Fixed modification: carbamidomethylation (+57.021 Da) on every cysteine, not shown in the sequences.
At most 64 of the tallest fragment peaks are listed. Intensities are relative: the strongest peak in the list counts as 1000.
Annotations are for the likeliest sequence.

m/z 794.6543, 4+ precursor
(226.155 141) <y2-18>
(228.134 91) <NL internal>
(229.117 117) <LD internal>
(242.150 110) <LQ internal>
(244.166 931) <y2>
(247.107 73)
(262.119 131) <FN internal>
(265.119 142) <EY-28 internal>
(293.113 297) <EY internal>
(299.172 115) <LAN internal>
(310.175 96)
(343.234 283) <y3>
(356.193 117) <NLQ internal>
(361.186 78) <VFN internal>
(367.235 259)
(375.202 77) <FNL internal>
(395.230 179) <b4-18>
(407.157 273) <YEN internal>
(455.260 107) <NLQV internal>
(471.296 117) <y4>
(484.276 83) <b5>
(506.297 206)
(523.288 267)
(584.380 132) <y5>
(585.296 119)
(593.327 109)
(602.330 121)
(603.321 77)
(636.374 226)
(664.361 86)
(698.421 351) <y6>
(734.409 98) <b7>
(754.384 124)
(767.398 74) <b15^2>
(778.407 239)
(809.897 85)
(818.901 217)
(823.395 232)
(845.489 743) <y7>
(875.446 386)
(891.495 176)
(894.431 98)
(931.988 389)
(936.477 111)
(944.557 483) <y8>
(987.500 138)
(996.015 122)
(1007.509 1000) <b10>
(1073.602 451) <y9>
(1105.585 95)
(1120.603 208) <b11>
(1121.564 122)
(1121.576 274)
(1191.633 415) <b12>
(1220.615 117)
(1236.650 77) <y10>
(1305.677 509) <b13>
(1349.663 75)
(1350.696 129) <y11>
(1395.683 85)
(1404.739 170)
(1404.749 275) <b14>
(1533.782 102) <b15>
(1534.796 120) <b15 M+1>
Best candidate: AILDAIHSGELANVEYENYEVFNLQVPK - 0.99
Elemental formula: C144H219N35O46 | Share of listed intensity explained: 64% | Bonds covered: 18 of 27 | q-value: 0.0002 | Observed mass: 3174.588 Da | Order not shown by the fragments: A1-A5, I6-H7, S8-E10, Y16-E17, P27-K28

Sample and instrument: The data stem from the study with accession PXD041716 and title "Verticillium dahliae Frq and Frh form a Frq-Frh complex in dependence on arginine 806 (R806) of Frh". Source species: Verticillium dahliae JR2. The sample: strain: JR2; material: mycelium; medium: simulated xylem medium; time: 2 days; extract: GFP pull-down eluate. The proteins were cleaved with trypsin. Which instrument? Q Exactive HF. Fragments with a clear isotope pattern were recalculated as singly charged ions.